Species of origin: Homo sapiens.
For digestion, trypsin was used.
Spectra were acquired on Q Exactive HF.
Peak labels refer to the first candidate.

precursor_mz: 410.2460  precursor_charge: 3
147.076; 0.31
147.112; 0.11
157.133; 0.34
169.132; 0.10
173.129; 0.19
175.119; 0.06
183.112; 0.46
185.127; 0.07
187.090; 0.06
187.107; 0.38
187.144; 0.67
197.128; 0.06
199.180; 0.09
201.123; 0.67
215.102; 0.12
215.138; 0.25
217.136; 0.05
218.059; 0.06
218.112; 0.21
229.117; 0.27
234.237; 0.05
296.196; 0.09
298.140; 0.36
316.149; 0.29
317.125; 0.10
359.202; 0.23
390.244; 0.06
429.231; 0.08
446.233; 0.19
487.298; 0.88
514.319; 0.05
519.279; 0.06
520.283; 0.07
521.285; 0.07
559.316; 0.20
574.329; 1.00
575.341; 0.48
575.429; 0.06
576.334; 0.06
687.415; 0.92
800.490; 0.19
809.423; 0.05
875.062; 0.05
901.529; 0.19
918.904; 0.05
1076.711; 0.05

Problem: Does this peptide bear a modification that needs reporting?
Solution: No, none.

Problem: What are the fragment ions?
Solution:
147.112,y1 +K
390.244,y3 +SR
487.298,y4 +P
574.329,y5 +S
687.415,y6 +L
800.490,y7 +I
901.529,y8 +T
229.117,b2 +LD
429.231,b4 +VT
201.123,a2
187.107,internal DV-CO
187.144,internal TI-CO
197.128,internal TI-H2O
215.102,internal DV
215.138,internal TI
298.140,internal DVT-H2O
316.149,internal DVT

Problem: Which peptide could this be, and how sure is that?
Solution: LDVTILSPSRK (99%)